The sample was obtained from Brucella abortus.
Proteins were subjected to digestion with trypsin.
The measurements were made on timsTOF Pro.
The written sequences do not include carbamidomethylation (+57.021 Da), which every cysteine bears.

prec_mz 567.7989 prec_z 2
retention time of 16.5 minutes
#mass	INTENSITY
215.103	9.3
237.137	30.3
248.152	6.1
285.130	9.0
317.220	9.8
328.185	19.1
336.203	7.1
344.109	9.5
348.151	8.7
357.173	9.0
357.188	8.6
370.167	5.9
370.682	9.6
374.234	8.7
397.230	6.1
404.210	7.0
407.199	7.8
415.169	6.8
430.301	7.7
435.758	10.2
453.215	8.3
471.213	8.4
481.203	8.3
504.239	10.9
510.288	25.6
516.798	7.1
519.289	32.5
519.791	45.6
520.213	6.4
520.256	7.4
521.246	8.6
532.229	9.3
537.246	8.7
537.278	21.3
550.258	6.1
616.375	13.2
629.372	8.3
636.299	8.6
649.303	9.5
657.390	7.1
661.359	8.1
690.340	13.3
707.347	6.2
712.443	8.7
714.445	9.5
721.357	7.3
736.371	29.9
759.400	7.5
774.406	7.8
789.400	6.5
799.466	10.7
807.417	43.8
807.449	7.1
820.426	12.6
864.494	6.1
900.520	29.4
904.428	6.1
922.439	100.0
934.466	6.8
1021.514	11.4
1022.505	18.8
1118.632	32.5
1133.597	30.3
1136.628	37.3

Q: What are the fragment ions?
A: y4 = 537.28, y6 +AQ = 736.37, y7 +A = 807.42, y7++ = 404.21, y8 +D = 922.44, y9 +V = 1021.51, b3 +IVD = 328.19, y3-NH3 = 357.19, y4-NH3 = 520.26, y8-H2O = 904.43, y8-NH3++ = 453.22

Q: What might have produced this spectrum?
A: IVDAAQYQAR (prob. 99%)

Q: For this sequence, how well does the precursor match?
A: Expected m/z 567.7987; deviation +0.3 ppm.